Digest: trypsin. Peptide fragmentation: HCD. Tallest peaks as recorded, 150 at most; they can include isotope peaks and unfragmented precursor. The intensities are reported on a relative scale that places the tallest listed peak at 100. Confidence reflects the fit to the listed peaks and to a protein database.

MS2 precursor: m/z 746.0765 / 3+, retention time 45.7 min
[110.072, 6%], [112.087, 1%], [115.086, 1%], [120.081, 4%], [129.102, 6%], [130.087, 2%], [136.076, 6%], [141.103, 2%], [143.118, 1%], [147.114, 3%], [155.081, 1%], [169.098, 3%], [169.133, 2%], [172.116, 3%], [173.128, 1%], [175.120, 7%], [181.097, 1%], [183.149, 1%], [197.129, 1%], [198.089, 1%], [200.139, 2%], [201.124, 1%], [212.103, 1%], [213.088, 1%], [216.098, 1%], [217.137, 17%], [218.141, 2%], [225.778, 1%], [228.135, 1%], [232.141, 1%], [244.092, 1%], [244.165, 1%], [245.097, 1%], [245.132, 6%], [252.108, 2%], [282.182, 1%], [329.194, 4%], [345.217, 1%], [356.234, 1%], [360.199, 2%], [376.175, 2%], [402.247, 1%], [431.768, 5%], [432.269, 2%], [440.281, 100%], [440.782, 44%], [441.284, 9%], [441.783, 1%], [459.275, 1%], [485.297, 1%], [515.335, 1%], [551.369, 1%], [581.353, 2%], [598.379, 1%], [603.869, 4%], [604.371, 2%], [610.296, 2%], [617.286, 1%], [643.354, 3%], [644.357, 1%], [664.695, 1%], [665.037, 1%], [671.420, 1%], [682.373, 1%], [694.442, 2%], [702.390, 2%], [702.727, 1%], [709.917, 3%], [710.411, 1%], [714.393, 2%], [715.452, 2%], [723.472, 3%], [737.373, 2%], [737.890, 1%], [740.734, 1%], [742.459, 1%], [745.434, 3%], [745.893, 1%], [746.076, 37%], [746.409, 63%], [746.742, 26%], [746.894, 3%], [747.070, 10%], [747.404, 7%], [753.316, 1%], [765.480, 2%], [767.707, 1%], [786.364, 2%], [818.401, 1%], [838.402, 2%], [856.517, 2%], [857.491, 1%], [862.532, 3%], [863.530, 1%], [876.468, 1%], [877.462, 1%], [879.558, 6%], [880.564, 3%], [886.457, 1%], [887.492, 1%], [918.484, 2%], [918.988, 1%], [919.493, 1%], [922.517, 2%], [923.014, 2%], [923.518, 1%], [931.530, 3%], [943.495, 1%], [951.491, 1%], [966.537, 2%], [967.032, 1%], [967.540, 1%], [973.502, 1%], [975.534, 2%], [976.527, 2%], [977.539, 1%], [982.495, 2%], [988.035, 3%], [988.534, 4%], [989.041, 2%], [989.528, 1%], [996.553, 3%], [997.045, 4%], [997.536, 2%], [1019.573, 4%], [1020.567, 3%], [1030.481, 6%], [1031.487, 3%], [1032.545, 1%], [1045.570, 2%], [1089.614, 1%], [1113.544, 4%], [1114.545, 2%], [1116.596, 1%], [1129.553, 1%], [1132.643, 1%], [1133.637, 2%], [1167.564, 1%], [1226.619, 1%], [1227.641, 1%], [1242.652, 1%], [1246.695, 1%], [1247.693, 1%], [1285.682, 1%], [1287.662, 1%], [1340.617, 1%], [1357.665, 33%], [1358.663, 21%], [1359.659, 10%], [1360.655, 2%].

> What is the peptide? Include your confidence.
MIMATNRPDVLDPALLRPGR (0.99)

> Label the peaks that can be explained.
112.087 [imm R-17]; 141.103 [internal PA-28]; 155.081 [internal PG]; 169.098 [internal PA]; 175.120 [y(1)]; 198.089 [internal TN-18]; 213.088 [internal PD]; 216.098 [internal TN]; 217.137 [a(2)]; 218.141 [a(2) M+1]; 232.141 [y(2)]; 245.132 [b(2)]; 282.182 [internal PAL]; 329.194 [y(3)]; 356.234 [y(6)^2+]; 376.175 [b(3)]; 431.768 [y(8)-17^2+]; 432.269 [y(8)-17^2+ M+1]; 440.281 [y(8)^2+]; 440.782 [y(8)^2+ M+1]; 441.284 [y(8)^2+ M+2]; 441.783 [y(8)^2+ M+3]; 485.297 [y(4)]; 551.369 [internal PALLR]; 581.353 [y(5)-17]; 598.379 [y(5)]; 603.869 [y(11)^2+]; 604.371 [y(11)^2+ M+1]; 694.442 [y(6)-17]; 702.390 [y(19)^3+]; 702.727 [y(19)^3+ M+1]; 709.917 [y(13)^2+]; 746.076 [parent^3+]; 746.409 [parent^3+ M+1]; 746.742 [parent^3+ M+2]; 747.070 [parent^3+ M+3]; 765.480 [y(7)-17]; 818.401 [b(7)]; 862.532 [y(8)-17]; 863.530 [y(8)-17 M+1]; 876.468 [b(16)^2+]; 879.558 [y(8)]; 880.564 [y(8) M+1]; 922.517 [y(17)-17^2+]; 923.014 [y(17)-17^2+ M+1]; 923.518 [y(17)-17^2+ M+2]; 988.035 [y(18)-17^2+]; 988.534 [y(18)-17^2+ M+1]; 989.041 [y(18)-17^2+ M+2]; 996.553 [y(18)^2+]; 1030.481 [b(9)]; 1031.487 [b(9) M+1]; 1129.553 [b(10)]; 1242.652 [b(11)]; 1340.617 [b(12)-17]; 1357.665 [b(12)]; 1358.663 [b(12) M+1]; 1359.659 [b(12) M+2]; 1360.655 [b(12) M+3]